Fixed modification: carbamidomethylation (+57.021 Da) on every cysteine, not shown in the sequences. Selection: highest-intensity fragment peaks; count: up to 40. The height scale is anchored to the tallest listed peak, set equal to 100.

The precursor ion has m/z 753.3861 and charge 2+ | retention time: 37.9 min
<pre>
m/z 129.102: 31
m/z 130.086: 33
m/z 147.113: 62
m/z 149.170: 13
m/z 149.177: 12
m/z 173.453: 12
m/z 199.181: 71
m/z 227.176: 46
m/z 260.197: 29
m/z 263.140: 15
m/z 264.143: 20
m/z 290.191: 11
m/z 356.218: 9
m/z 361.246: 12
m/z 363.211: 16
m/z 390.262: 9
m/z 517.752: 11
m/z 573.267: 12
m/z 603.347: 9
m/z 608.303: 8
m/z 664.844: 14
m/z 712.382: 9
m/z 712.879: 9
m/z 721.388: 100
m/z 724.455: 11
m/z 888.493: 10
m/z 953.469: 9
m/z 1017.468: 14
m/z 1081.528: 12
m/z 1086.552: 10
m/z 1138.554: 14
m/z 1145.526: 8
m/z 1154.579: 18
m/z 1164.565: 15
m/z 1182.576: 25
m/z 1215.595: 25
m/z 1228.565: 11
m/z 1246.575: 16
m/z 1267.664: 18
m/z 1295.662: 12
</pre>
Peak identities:
y1 147.113
y2 260.197
y3 361.246
y5 603.347
y7 888.493
b2 227.176
b3 356.218
b8 1017.468
b9 1145.526
b9^2 573.267
b10 1246.575
y1-18 129.102
y1-17 130.086
y9-64 1086.552
y10-64 1215.595
b8-64 953.469
b9-64 1081.528
b10-64 1182.576
b10-18 1228.565
b11-64 1295.662
a2 199.181
parent-64^2 721.388
Possible sequences: {"ILEM[Oxidation]DRENQTIK": "confident"}
Elemental formula: C62H108N18O23S
Matched intensity: 71%
Bonds covered: 8 of 11
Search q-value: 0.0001
Protein: 3-hydroxyacyl-[acyl-carrier-protein] dehydratase FabZ (fabZ, D5RAK3)
Protein's organism: Fusobacterium nucleatum
Residues whose order the peaks leave open: M4-D5, R6-E7

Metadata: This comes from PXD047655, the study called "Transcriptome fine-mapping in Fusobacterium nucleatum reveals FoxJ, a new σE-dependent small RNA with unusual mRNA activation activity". Organism: Fusobacterium nucleatum subsp. nucleatum ATCC 23726. Recorded for this sample: strain: ATCC 23726; material: cells; genome: NZ_CP028109.1. The peptides come from proteins digested with trypsin. The measurements used Orbitrap Fusion as the mass spectrometer and HCD for fragmentation.